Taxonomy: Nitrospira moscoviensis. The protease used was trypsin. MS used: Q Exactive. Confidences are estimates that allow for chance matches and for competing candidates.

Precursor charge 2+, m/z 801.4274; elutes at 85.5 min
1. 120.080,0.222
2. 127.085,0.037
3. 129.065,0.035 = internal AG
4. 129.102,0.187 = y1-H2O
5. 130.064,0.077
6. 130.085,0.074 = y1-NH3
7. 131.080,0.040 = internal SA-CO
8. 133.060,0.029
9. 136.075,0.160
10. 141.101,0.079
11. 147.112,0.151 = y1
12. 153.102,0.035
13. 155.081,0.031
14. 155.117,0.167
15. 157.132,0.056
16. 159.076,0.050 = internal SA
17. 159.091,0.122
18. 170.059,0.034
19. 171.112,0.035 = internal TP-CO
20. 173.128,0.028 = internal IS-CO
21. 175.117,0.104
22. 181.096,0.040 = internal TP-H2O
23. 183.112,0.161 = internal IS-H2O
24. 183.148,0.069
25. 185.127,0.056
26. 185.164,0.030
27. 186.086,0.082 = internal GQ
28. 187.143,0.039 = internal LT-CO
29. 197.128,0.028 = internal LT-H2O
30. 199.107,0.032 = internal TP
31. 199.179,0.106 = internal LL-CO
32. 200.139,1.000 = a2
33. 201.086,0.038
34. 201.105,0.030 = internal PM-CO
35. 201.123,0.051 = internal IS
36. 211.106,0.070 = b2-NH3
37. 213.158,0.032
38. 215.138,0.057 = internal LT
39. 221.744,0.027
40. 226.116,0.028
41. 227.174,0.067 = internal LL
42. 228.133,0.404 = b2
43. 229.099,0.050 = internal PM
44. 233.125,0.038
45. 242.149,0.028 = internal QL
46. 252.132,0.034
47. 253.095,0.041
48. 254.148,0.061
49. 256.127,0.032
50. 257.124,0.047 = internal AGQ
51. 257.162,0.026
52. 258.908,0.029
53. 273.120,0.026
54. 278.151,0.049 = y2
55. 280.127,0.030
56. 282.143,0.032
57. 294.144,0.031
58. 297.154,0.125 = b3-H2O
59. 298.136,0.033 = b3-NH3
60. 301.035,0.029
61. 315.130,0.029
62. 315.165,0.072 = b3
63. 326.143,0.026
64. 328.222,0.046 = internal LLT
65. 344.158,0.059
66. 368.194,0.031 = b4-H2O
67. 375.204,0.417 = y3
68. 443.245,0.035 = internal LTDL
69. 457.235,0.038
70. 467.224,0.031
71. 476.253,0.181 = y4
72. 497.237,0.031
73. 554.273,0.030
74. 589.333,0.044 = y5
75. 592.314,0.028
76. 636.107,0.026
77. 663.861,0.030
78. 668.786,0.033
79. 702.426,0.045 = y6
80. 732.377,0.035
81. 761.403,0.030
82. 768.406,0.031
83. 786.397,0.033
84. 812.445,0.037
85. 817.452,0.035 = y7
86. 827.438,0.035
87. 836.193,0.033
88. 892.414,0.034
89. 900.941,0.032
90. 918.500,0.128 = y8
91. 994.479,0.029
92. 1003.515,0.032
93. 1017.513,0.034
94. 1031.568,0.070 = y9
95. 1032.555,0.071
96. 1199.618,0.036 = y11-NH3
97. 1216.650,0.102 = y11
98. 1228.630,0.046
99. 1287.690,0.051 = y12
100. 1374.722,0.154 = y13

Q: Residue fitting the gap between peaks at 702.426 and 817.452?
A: Taking the difference yields 115.026, in agreement with aspartate (D), residue mass 115.027.

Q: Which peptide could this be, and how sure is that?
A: NISAGQLTDLLTPMK
Reliability: secure, 99%

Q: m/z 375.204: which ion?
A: Assignment for m/z 375.204: y3, i.e. the last 3 residues (PMK), charge 1+.

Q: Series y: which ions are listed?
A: y1, y2, y3, y4, y5, y6, y7, y8, y9, y11, y12 and y13.

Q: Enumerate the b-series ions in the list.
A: b2 and b3.

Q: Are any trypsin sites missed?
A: No missed sites.